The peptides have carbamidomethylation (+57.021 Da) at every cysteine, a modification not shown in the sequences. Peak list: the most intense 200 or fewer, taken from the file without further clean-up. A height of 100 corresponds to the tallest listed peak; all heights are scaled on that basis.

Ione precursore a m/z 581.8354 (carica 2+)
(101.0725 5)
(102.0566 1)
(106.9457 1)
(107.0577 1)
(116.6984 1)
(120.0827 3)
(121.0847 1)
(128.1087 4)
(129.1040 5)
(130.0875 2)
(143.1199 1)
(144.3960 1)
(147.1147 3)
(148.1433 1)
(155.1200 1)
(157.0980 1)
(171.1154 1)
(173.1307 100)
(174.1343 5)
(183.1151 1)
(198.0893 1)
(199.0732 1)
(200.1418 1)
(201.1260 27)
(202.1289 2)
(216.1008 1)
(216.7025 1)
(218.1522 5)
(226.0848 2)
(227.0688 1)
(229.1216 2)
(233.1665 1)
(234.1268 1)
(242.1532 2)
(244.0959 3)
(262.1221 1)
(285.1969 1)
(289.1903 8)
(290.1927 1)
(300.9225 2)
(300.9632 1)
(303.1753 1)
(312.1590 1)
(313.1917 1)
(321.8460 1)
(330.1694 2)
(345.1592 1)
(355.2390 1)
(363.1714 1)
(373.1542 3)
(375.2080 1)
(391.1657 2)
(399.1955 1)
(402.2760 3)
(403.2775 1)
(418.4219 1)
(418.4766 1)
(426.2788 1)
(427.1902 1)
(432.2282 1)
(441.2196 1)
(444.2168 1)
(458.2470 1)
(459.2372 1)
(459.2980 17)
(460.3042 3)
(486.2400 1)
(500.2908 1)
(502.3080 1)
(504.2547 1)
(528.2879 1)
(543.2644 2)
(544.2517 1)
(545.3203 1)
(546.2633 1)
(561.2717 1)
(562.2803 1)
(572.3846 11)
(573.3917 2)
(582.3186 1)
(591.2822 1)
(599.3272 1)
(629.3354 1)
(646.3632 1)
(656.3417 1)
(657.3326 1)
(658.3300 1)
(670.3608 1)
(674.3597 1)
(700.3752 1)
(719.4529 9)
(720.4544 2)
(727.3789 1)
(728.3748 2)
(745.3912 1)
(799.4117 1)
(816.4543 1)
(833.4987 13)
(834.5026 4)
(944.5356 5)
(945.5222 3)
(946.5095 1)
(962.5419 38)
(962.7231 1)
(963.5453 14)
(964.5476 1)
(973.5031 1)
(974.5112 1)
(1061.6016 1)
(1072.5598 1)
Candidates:
  TVENFLGLAAK: 99%
Modified residues: none
Chemical formula: C53H87N13O16
Share of listed intensity explained: 84%
Bonds covered: 9 of 10
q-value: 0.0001
Stretches of unproven order: T1-V2
Ions assigned: 173.1307 is a2, 962.5419 is y9, 201.1260 is b2, 459.2980 is y5, 963.5453 is y9 M+1, 833.4987 is y8, 572.3846 is y6, 719.4529 is y7, 289.1903 is y3, 944.5356 is y9-H2O, 174.1343 is a2 M+1, 129.1040 is y1-H2O, 218.1522 is y2, 834.5026 is y8 M+1, 147.1147 is y1, 945.5222 is b9, 120.0827 is F immonium, 373.1542 is int. ENF-H2O, 402.2760 is y4, 244.0959 is int. EN, 460.3042 is y5 M+1, 720.4544 is y7 M+1, 391.1657 is int. ENF, 330.1694 is b3, 573.3917 is y6 M+1, 226.0848 is int. EN-H2O, 229.1216 is int. VE, 130.0875 is y1-NH3, 202.1289 is b2 M+1, 242.1532 is int. GLA, 262.1221 is int. NF, 432.2282 is int. NFLG, 102.0566 is E immonium, 591.2822 is b5, 964.5476 is y9 M+2, 313.1917 is int. GLAA, 403.2775 is y4 M+1, 183.1151 is b2-H2O, 444.2168 is b4, 312.1590 is b3-H2O, 427.1902 is b4-NH3, 375.2080 is int. NFL, 290.1927 is y3 M+1, 200.1418 is y2-H2O, 355.2390 is int. LGLA, 504.2547 is int. ENFL, 216.1008 is int. EN-CO, 143.1199 is int. LG-CO, 171.1154 is int. LG, 234.1268 is int. NF-CO, 121.0847 is F immonium M+1

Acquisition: The sample was digested using trypsin. Measured on Q Exactive HF-X (HCD).